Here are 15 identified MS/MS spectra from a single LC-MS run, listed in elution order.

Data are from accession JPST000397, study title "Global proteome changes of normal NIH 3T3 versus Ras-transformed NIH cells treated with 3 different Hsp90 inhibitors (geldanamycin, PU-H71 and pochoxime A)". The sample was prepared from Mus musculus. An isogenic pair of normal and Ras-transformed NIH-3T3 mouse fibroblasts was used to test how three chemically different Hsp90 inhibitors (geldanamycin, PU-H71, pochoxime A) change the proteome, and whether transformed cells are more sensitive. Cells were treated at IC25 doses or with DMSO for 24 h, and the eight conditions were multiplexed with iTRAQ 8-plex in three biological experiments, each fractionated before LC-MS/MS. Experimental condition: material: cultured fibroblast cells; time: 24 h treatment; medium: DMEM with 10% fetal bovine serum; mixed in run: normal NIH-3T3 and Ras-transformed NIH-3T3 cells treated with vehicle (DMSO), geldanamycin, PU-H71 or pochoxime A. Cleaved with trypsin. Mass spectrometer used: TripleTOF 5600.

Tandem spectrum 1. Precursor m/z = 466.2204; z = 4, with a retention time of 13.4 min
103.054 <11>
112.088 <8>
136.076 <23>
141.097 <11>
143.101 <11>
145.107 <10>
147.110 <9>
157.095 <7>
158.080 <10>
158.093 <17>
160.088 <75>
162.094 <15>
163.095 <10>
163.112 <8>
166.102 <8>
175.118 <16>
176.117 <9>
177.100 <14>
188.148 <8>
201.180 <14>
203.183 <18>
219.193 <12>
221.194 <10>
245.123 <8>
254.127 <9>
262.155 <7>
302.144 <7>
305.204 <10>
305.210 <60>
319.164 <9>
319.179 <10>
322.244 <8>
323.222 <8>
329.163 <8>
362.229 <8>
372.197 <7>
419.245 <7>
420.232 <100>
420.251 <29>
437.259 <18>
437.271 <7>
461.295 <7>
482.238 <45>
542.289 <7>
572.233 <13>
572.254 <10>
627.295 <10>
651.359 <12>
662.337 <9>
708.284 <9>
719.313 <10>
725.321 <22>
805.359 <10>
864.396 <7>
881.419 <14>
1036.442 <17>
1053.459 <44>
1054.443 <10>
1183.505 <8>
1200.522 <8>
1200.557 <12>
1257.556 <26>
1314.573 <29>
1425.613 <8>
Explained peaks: 175.12 y1 +R, 262.16 y2 +S, 160.09 y3²⁺ +G, 482.24 y4 +Y, 725.32 y6 +NE, 881.42 y7 +R, 1053.46 y9 +GD, 1200.52 y10 +F, 1257.56 y11 +G, 1314.57 y12 +G, 420.23 b1 +[+304.2054]-D, 662.34 b4 +QGG, 158.09 y1-NH3, 245.12 y2-NH3, 302.14 y3-NH3, 708.28 y6-NH3, 864.40 y7-NH3, 1036.44 y9-NH3, 1183.51 y10-NH3, 1425.61 y13-NH3, 136.08 Y immonium, 305.21 cleaved tag
Assignment: [+304.2054]-DQGGFGDRNEYGSR (0.99)
Modifications: an iTRAQ 8-plex tag on the N-terminus; Calculated mass: 1860.8658 Da; Precursor error: -7.1 ppm; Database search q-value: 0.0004; Protein: Far upstream element-binding protein 2 (Khsrp, Q3U0V1); Species: Mus musculus

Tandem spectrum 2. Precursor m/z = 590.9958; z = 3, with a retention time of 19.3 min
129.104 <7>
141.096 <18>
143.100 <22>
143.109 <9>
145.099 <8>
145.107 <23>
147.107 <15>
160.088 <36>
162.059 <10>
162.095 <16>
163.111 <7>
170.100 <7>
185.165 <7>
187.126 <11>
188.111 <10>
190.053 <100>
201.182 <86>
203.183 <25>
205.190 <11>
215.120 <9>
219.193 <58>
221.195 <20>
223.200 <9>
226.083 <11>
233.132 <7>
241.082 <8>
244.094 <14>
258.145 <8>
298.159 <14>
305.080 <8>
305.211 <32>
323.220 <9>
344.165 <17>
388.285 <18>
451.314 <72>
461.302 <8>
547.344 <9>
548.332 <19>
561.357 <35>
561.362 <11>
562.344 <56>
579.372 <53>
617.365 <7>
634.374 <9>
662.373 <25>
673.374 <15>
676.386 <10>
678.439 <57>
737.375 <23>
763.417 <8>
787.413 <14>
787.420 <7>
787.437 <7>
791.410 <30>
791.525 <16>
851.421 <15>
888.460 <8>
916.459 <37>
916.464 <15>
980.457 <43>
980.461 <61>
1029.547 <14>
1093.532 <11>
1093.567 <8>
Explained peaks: 451.31 y1 +K[+304.2054], 579.37 y2 +Q, 678.44 y3 +V, 791.53 y4 +L, 190.05 b1 +[+42.0106]-M[+15.9949], 305.08 b2 +D, 737.38 b3 +K[+304.2054], 851.42 b4 +N, 980.46 b5 +E, 1093.53 b6 +L, 561.36 y2-H2O, 562.34 y2-NH3, 241.08 b2-CH4SO, 673.37 b3-CH4SO, 787.42 b4-CH4SO, 916.46 b5-CH4SO, 1029.55 b6-CH4SO, 162.06 a1, 662.37 int DK[+304.2054]N, 676.39 int K[+304.2054]NE, 305.21 cleaved tag
Assignment: [+42.0106]-M[+15.9949]DK[+304.2054]NELVQK[+304.2054] (0.99)
Modifications: acetylation on the N-terminus, oxidation on M1, an iTRAQ 8-plex tag on K3 and an iTRAQ 8-plex tag on K9; Calculated mass: 1769.9807 Da; Precursor error: -8.5 ppm; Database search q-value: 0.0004

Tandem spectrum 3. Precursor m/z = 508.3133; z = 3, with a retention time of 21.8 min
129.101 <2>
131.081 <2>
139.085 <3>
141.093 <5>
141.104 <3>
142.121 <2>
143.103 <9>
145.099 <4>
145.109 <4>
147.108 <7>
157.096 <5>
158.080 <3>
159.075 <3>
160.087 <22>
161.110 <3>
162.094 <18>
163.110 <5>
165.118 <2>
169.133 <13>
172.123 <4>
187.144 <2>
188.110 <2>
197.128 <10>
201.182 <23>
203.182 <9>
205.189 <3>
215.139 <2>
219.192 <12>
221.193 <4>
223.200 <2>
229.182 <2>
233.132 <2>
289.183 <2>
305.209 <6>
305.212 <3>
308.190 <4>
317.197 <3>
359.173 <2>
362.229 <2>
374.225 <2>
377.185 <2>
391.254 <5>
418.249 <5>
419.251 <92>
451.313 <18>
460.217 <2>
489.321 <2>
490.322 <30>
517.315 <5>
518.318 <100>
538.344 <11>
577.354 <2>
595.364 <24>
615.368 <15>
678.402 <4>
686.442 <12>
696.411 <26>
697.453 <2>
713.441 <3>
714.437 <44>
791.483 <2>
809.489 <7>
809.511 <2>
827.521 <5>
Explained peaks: 451.31 y1 +K[+304.2054], 538.34 y2 +S, 595.36 y3 +G, 696.41 y4 +T, 809.49 y5 +I, 419.25 b1 +[+304.2054]-N, 518.32 b2 +V, 615.37 b3 +P, 714.44 b4 +V, 827.52 b5 +I, 577.35 y3-H2O, 289.18 y3-H2O²⁺, 678.40 y4-H2O, 791.48 y5-H2O, 809.51 b5-H2O, 391.25 a1, 490.32 a2, 686.44 a4, 131.08 int TG-CO, 159.08 int TG, 169.13 int VP-CO, 197.13 int VP, 305.21 cleaved tag
Assignment: [+304.2054]-NVPVITGSK[+304.2054] (0.99)
Modifications: an iTRAQ 8-plex tag on the N-terminus and an iTRAQ 8-plex tag on K9; Calculated mass: 1521.9340 Da; Precursor error: -10.4 ppm; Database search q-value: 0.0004; Protein: Prohibitin 1 (Phb1, P67778); Species: Mus musculus

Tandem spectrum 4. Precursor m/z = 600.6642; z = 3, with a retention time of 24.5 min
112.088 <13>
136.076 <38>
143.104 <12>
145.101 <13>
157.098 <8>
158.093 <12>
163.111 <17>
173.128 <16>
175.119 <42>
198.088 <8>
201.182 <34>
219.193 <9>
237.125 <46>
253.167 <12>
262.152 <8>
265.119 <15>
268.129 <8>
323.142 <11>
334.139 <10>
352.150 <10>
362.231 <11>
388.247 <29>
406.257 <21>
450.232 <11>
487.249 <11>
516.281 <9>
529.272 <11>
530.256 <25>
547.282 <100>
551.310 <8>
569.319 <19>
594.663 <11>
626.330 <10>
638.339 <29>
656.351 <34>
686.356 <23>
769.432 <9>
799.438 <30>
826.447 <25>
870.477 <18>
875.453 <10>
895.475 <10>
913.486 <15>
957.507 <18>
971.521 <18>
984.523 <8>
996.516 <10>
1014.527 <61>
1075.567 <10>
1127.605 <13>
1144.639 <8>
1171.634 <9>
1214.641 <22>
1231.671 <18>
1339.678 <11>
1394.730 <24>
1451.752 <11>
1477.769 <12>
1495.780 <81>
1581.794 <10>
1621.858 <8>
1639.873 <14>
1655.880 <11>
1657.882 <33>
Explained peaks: 175.12 y1 +R, 262.15 y2 +S, 450.23 y4 +ST, 547.28 y5 +P, 516.28 y10²⁺, 1144.64 y11 +L, 1231.67 y12 +S, 1394.73 y13 +Y, 406.26 b1 +[+304.2054]-T, 569.32 b2 +Y, 656.35 b3 +S, 769.43 b4 +L, 826.45 b5 +G, 913.49 b6 +S, 984.52 b7 +A, 158.09 y1-NH3, 529.27 y5-H2O, 530.26 y5-NH3, 686.36 y6-NH3, 799.44 y7-NH3, 870.48 y8-NH3, 957.51 y9-NH3, 1014.53 y10-NH3, 1127.61 y11-NH3, 1214.64 y12-NH3, 551.31 b2-H2O, 638.34 b3-H2O, 895.48 b6-H2O, 594.66 parent-H2O³⁺, 112.09 R-NH3 immonium, 136.08 Y immonium
Assignment: [+304.2054]-TYSLGSALRPSTSR (0.99)
Modifications: an iTRAQ 8-plex tag on the N-terminus; Calculated mass: 1798.9844 Da; Precursor error: -7.6 ppm; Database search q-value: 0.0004; Protein: Vimentin (Vim, P20152); Species: Mus musculus

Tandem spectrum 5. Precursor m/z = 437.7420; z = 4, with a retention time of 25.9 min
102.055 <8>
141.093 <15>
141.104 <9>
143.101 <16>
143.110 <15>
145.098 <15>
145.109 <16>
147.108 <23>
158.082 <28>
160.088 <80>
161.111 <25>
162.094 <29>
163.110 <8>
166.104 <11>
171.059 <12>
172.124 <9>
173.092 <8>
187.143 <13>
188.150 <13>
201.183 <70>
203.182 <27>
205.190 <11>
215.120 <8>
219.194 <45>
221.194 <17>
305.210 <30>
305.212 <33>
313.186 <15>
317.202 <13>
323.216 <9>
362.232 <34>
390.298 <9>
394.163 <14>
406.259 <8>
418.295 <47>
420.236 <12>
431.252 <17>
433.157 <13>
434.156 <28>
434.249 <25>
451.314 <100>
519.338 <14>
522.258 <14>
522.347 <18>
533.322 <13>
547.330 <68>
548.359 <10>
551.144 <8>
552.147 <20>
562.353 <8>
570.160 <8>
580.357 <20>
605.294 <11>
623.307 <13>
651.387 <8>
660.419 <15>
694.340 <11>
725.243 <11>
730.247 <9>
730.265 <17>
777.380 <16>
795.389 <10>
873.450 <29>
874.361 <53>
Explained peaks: 451.31 y1 +K[+304.2054], 522.35 y2 +A, 362.23 b1 +[+304.2054]-G, 522.26 b2 +C[+57.0215], 623.31 b3 +T, 694.34 b4 +A, 795.39 b5 +T, 605.29 b3-H2O, 777.38 b5-H2O, 305.21 cleaved tag
Assignment: [+304.2054]-GC[+57.0215]TATLGNFAK[+304.2054] (0.99)
Modifications: an iTRAQ 8-plex tag on the N-terminus, carbamidomethylation on C2 and an iTRAQ 8-plex tag on K11; Calculated mass: 1746.9548 Da; Precursor error: -9.1 ppm; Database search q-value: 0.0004

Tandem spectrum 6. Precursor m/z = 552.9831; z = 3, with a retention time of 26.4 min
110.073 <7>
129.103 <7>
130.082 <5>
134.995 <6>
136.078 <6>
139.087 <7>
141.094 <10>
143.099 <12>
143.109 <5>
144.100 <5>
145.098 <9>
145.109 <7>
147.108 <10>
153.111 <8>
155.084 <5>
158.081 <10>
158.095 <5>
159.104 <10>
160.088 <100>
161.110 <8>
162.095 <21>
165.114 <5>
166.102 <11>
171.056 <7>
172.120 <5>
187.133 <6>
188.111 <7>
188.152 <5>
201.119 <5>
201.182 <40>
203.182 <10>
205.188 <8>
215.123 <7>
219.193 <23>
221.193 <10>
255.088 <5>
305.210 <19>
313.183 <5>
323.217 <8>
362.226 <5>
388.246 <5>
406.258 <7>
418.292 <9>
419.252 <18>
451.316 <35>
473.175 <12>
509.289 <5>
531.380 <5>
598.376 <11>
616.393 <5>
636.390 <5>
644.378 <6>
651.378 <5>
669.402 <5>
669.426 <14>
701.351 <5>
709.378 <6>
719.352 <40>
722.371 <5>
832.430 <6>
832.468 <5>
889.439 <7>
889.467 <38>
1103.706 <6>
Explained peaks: 451.32 y1 +K[+304.2054], 598.38 y2 +F, 669.43 y3 +A, 419.25 b1 +[+304.2054]-N, 719.35 b4 +GQD, 832.43 b5 +L, 889.47 b6 +G, 701.35 b4-H2O, 305.21 cleaved tag
Assignment: [+304.2054]-NGQDLGVAFK[+304.2054] (0.99)
Modifications: an iTRAQ 8-plex tag on the N-terminus and an iTRAQ 8-plex tag on K10; Calculated mass: 1655.9456 Da; Precursor error: -10.9 ppm; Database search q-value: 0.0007; Protein: Heterogeneous nuclear ribonucleoprotein U (Hnrnpu, Q8VEK3); Species: Mus musculus

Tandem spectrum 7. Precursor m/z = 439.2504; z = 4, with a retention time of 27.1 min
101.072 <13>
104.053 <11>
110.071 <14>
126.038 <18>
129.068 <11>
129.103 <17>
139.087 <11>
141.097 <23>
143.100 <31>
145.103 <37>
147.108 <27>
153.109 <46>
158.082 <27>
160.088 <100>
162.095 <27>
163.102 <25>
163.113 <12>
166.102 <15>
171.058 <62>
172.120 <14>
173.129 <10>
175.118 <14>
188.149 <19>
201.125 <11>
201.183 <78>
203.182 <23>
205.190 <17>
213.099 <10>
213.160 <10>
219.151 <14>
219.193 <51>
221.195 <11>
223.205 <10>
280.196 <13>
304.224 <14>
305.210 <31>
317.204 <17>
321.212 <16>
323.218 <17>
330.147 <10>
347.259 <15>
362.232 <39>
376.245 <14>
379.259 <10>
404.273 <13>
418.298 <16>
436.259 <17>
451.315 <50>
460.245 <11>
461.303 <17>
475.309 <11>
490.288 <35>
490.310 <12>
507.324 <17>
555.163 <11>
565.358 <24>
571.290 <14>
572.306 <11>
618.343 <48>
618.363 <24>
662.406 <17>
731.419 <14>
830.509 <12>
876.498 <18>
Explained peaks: 451.32 y1 +K[+304.2054], 565.36 y2 +N, 662.41 y3 +P, 362.23 b1 +[+304.2054]-G, 490.29 b2 +Q, 618.34 b3 +Q, 731.42 b4 +L, 830.51 b5 +V, 104.05 M immonium, 305.21 cleaved tag
Assignment: [+304.2054]-GQQLVMMPNK[+304.2054] (0.99)
Modifications: an iTRAQ 8-plex tag on the N-terminus and an iTRAQ 8-plex tag on K10; Calculated mass: 1752.9840 Da; Precursor error: -6.6 ppm; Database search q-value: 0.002

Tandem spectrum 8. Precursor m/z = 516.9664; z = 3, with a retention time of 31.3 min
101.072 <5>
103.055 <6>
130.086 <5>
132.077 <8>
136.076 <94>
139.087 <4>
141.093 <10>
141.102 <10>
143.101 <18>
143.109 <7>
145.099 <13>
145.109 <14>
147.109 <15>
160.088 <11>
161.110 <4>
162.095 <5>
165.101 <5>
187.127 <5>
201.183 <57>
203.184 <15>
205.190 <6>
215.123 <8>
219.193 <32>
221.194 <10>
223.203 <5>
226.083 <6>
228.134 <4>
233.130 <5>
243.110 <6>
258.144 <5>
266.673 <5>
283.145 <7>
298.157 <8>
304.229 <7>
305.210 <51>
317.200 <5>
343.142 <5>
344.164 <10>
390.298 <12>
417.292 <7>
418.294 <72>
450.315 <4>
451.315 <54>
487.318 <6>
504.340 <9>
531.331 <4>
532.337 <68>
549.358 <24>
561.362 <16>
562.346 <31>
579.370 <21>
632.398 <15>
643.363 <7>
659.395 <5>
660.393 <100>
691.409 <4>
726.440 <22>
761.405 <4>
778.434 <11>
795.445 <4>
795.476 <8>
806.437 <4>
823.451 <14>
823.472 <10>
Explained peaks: 451.32 y1 +K[+304.2054], 579.37 y2 +Q, 726.44 y3 +F, 418.29 b1 +[+304.2054]-L, 532.34 b2 +N, 660.39 b3 +Q, 823.45 b4 +Y, 561.36 y2-H2O, 562.35 y2-NH3, 643.36 b3-NH3, 390.30 a1, 504.34 a2, 632.40 a3, 136.08 Y immonium, 305.21 cleaved tag
Assignment: [+304.2054]-LNQYFQK[+304.2054] (0.99)
Modifications: an iTRAQ 8-plex tag on the N-terminus and an iTRAQ 8-plex tag on K7; Calculated mass: 1547.8921 Da; Precursor error: -9.5 ppm; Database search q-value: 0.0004; Protein: ATP-dependent RNA helicase A (Dhx9, O70133); Species: Mus musculus

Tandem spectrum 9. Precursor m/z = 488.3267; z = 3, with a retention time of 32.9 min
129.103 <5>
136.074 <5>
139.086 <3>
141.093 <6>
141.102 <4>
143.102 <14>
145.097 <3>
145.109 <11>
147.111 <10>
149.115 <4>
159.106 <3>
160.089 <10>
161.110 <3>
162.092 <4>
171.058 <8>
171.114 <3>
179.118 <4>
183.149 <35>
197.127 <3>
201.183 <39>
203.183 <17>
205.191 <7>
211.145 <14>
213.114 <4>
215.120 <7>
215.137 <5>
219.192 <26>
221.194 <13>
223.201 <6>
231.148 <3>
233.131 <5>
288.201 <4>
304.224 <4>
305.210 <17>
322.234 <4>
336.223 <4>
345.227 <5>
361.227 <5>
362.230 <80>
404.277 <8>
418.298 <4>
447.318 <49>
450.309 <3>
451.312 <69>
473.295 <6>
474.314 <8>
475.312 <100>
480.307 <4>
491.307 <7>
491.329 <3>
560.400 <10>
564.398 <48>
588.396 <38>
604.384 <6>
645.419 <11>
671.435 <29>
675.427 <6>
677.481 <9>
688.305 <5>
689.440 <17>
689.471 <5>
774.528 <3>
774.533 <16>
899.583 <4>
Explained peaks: 451.31 y1 +K[+304.2054], 564.40 y2 +I, 677.48 y3 +I, 774.53 y4 +P, 362.23 b1 +[+304.2054]-G, 475.31 b2 +L, 588.40 b3 +I, 689.44 b4 +T, 899.58 b6 +PI, 671.44 b4-H2O, 447.32 a2, 560.40 a3, 197.13 int IT-H2O, 215.14 int IT, 305.21 cleaved tag
Assignment: [+304.2054]-GLITPIIK[+304.2054] (0.99)
Modifications: an iTRAQ 8-plex tag on the N-terminus and an iTRAQ 8-plex tag on K8; Calculated mass: 1461.9744 Da; Precursor error: -11.0 ppm; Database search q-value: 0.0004; Protein: Pyruvate dehydrogenase protein X component, mitochondrial (Pdhx, Q8BKZ9); Species: Mus musculus

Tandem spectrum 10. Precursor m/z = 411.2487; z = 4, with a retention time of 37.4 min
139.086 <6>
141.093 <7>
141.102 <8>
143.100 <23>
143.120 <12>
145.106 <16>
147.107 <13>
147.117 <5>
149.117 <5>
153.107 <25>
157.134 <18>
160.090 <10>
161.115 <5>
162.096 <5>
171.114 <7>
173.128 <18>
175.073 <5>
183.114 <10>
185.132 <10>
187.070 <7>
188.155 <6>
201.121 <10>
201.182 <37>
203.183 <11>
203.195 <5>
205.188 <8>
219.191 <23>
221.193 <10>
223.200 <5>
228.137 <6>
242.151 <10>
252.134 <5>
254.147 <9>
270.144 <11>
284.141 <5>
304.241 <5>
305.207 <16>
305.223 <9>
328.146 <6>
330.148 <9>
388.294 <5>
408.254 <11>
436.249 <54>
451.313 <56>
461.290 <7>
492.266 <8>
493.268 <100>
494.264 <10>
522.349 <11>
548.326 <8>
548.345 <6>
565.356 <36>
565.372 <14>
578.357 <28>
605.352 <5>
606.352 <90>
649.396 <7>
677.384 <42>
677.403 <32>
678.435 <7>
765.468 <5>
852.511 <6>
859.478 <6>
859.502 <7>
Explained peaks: 451.31 y1 +K[+304.2054], 565.36 y2 +N, 678.44 y3 +L, 765.47 y4 +S, 852.51 y5 +S, 436.25 b1 +[+304.2054]-M, 493.27 b2 +G, 606.35 b3 +L, 677.38 b4 +A, 548.33 y2-NH3, 859.50 b6-H2O, 408.25 a1, 578.36 a3, 649.40 a4, 173.13 int LS-CO, 201.12 int LS, 305.21 cleaved tag
Assignment: [+304.2054]-MGLALSSLNK[+304.2054] (0.99)
Modifications: an iTRAQ 8-plex tag on the N-terminus and an iTRAQ 8-plex tag on K10; Calculated mass: 1640.9745 Da; Precursor error: -5.3 ppm; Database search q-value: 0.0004; Protein: Small glutamine-rich tetratricopeptide repeat-containing protein alpha (Sgta, Q8BJU0); Species: Mus musculus

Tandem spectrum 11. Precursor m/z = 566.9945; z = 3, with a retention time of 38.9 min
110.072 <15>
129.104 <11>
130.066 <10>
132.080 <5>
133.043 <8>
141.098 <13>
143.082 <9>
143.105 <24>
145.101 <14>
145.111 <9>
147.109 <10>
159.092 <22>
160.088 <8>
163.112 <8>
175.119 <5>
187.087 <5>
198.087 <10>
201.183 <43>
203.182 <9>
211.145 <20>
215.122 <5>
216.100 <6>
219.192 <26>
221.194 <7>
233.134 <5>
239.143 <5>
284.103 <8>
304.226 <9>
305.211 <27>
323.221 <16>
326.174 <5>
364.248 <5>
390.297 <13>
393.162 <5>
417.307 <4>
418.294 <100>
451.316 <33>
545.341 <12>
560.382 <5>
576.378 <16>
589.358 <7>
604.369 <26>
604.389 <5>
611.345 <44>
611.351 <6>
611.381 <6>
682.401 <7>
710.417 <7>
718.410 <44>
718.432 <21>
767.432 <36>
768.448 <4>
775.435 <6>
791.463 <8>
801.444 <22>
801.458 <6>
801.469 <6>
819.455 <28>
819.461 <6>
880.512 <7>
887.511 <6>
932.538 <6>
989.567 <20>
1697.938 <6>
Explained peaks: 451.32 y1 +K[+304.2054], 611.35 y2 +C[+57.0215], 710.42 y3 +V, 767.43 y4 +G, 880.51 y5 +L, 418.29 b1 +[+304.2054]-L, 604.37 b2 +W, 718.41 b3 +N, 819.46 b4 +T, 932.54 b5 +L, 989.57 b6 +G, 801.46 b4-H2O, 390.30 a1, 576.38 a2, 791.46 a4, 133.04 C(cam) immonium, 159.09 W immonium, 305.21 cleaved tag
Assignment: [+304.2054]-LWNTLGVC[+57.0215]K[+304.2054] (0.99)
Modifications: an iTRAQ 8-plex tag on the N-terminus, carbamidomethylation on C8 and an iTRAQ 8-plex tag on K9; Calculated mass: 1697.9748 Da; Precursor error: -7.7 ppm; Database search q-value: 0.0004; Protein: Small ribosomal subunit protein RACK1 (Rack1, P68040); Species: Mus musculus

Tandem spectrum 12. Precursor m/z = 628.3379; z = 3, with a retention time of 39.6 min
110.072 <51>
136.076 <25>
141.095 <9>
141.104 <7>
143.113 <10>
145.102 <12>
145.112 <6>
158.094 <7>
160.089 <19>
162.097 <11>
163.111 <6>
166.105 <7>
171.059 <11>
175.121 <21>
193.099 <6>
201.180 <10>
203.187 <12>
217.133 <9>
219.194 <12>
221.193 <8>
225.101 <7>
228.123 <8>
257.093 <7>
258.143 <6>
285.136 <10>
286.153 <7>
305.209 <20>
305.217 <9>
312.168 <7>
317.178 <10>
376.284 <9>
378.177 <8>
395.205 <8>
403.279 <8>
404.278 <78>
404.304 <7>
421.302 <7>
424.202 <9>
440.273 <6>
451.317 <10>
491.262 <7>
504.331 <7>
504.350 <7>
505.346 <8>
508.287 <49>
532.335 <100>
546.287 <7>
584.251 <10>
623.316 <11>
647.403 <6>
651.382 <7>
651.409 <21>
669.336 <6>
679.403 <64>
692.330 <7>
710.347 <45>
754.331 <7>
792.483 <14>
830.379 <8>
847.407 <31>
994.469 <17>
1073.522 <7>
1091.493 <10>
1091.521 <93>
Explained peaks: 175.12 y1 +R, 395.21 y3 +GY, 508.29 y4 +L, 623.32 y5 +D, 710.35 y6 +S, 847.41 y7 +H, 424.20 y7²⁺, 994.47 y8 +F, 1091.52 y9 +P, 404.28 b1 +[+304.2054]-V, 532.34 b2 +Q, 679.40 b3 +F, 792.48 b4 +I, 158.09 y1-NH3, 378.18 y3-NH3, 491.26 y4-NH3, 692.33 y6-H2O, 830.38 y7-NH3, 1073.52 y9-H2O, 376.28 a1, 504.35 a2, 651.41 a3, 285.14 int FH, 110.07 H immonium, 136.08 Y immonium, 305.21 cleaved tag
Assignment: [+304.2054]-VQFIPFHSDLGYR (0.99)
Modifications: an iTRAQ 8-plex tag on the N-terminus; Calculated mass: 1882.0044 Da; Precursor error: -6.7 ppm; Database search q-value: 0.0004; Protein: Lysophosphatidylserine lipase ABHD12 (Abhd12, Q99LR1); Species: Mus musculus

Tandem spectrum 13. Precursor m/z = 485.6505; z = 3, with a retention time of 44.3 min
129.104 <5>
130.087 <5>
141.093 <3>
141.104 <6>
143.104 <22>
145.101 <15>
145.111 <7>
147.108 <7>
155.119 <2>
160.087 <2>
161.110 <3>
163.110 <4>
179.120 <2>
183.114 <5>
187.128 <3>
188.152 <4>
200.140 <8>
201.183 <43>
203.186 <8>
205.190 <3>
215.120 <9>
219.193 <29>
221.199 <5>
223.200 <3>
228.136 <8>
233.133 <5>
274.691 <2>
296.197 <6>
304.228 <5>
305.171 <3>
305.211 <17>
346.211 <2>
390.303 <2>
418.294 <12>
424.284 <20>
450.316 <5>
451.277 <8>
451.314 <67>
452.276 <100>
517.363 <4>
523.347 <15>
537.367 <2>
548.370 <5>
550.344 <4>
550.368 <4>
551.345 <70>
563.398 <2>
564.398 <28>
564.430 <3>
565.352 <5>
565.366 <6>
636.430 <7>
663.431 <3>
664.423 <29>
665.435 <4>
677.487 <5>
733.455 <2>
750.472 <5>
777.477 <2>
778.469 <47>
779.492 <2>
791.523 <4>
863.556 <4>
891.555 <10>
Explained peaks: 451.31 y1 +K[+304.2054], 564.40 y2 +I, 677.49 y3 +L, 791.52 y4 +N, 452.28 b1 +[+304.2054]-F, 551.35 b2 +V, 664.42 b3 +L, 778.47 b4 +N, 891.56 b5 +L, 424.28 a1, 523.35 a2, 636.43 a3, 750.47 a4, 863.56 a5, 305.21 cleaved tag
Assignment: [+304.2054]-FVLNLIK[+304.2054] (0.99)
Modifications: an iTRAQ 8-plex tag on the N-terminus and an iTRAQ 8-plex tag on K7; Calculated mass: 1453.9482 Da; Precursor error: -12.7 ppm; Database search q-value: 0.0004; Protein: Ribosome biogenesis protein BRX1 homolog (Brix1, Q9DCA5); Species: Mus musculus

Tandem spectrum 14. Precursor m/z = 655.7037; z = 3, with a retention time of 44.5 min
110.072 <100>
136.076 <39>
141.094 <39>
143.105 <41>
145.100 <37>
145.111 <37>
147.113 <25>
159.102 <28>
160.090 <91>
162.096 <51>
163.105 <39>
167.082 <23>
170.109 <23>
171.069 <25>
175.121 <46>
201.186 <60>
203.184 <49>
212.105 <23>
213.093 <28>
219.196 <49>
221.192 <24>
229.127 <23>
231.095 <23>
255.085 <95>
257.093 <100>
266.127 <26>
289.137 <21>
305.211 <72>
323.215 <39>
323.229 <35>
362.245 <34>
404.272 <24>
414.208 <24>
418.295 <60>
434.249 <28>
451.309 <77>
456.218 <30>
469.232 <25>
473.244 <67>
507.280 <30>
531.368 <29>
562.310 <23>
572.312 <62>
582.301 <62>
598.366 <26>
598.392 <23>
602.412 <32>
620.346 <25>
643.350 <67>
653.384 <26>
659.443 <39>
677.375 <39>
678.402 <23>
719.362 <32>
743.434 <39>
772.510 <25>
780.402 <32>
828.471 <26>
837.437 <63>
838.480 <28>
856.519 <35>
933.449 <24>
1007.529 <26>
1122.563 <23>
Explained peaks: 175.12 y1 +R, 473.24 y4 +PNS, 572.31 y5 +V, 643.35 y6 +A, 780.40 y7 +H, 837.44 y8 +G, 1007.53 y10 +GL, 1122.56 y11 +D, 418.30 b1 +[+304.2054]-L, 602.41 b3 +LA, 659.44 b4 +G, 772.51 b5 +L, 456.22 y4-NH3, 110.07 H immonium, 305.21 cleaved tag
Assignment: [+304.2054]-LLAGLADGLGHAVPNSR (0.99)
Modifications: an iTRAQ 8-plex tag on the N-terminus; Calculated mass: 1964.1110 Da; Precursor error: -11.1 ppm; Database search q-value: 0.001; Protein: Large ribosomal subunit protein mL50 (Mrpl50, Q8VDT9); Species: Mus musculus

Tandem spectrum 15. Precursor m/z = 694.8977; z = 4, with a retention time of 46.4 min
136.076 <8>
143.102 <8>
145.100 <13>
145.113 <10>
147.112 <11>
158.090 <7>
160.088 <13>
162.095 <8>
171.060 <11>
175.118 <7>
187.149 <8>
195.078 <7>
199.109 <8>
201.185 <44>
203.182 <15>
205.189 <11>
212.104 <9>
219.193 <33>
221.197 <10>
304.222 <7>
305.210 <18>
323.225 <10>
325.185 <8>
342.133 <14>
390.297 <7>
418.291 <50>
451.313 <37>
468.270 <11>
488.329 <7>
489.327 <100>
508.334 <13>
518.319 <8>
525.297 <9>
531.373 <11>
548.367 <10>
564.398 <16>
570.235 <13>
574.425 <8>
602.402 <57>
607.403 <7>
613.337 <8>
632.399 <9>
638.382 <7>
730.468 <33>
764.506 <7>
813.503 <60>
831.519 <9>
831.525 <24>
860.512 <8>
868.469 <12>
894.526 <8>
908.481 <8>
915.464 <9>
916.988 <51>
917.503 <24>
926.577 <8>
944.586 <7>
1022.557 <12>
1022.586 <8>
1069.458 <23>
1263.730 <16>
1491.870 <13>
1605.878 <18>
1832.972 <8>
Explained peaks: 451.31 y1 +K[+304.2054], 564.40 y2 +L, 764.51 y4 +SL, 1263.73 y8, 1491.87 y10 +LD, 868.47 y12²⁺ +ED, 1832.97 y13 +P, 916.99 y13²⁺, 418.29 b1 +[+304.2054]-L, 489.33 b2 +A, 602.40 b3 +L, 730.47 b4 +Q, 831.53 b5 +T, 944.59 b6 +I, 908.48 y13-NH3²⁺, 813.50 b5-H2O, 926.58 b6-H2O, 390.30 a1, 574.43 a3, 570.24 int PEDLD, 305.21 cleaved tag
Assignment: [+304.2054]-LALQTIPEDLDLRDDSLLK[+304.2054] (0.99)
Modifications: an iTRAQ 8-plex tag on the N-terminus and an iTRAQ 8-plex tag on K19; Calculated mass: 2775.5843 Da; Precursor error: -8.1 ppm; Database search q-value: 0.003